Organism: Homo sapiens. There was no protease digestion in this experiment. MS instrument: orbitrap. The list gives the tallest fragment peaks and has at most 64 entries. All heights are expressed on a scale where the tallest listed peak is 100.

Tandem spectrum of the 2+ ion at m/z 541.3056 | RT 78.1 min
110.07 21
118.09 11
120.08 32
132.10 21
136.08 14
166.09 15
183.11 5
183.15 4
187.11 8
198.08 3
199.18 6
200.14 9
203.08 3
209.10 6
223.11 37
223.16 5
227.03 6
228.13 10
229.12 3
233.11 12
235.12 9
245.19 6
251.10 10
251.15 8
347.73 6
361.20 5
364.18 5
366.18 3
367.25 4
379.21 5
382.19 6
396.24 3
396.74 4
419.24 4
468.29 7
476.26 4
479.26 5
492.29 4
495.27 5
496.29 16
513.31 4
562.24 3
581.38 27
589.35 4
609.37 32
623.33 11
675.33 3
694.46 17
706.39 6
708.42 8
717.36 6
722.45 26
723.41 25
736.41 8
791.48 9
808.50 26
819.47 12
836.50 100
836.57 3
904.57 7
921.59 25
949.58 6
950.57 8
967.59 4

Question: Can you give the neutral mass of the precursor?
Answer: It comes to 1080.597 Da, via (m/z − 1.00728) × 2.

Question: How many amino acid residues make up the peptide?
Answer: Peptide length = 9 residues.

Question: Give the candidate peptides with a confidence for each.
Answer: FPHLQLLDV
Est. probability: 99%

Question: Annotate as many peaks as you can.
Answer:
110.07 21 H immonium
118.09 11 y1+
120.08 32 F immonium
132.10 21 unassigned
136.08 14 unassigned
166.09 15 unassigned
183.11 5 unassigned
183.15 4 unassigned
187.11 8 unassigned
198.08 3 unassigned
199.18 6 unassigned
200.14 9 unassigned
203.08 3 unassigned
209.10 6 unassigned
223.11 37 unassigned
223.16 5 unassigned
227.03 6 unassigned
228.13 10 unassigned
229.12 3 unassigned
233.11 12 y2+
235.12 9 unassigned
245.19 6 unassigned
251.10 10 unassigned
251.15 8 unassigned
347.73 6 unassigned
361.20 5 unassigned
364.18 5 b3-H2O+
366.18 3 unassigned
367.25 4 unassigned
379.21 5 unassigned
382.19 6 b3+
396.24 3 unassigned
396.74 4 unassigned
419.24 4 unassigned
468.29 7 unassigned
476.26 4 unassigned
479.26 5 unassigned
492.29 4 unassigned
495.27 5 b4+
496.29 16 unassigned
513.31 4 unassigned
562.24 3 unassigned
581.38 27 unassigned
589.35 4 unassigned
609.37 32 unassigned
623.33 11 b5+
675.33 3 unassigned
694.46 17 unassigned
706.39 6 unassigned
708.42 8 a6+
717.36 6 unassigned
722.45 26 unassigned
723.41 25 unassigned
736.41 8 b6+
791.48 9 unassigned
808.50 26 unassigned
819.47 12 y7-H2O+
836.50 100 unassigned
836.57 3 unassigned
904.57 7 unassigned
921.59 25 unassigned
949.58 6 unassigned
950.57 8 unassigned
967.59 4 unassigned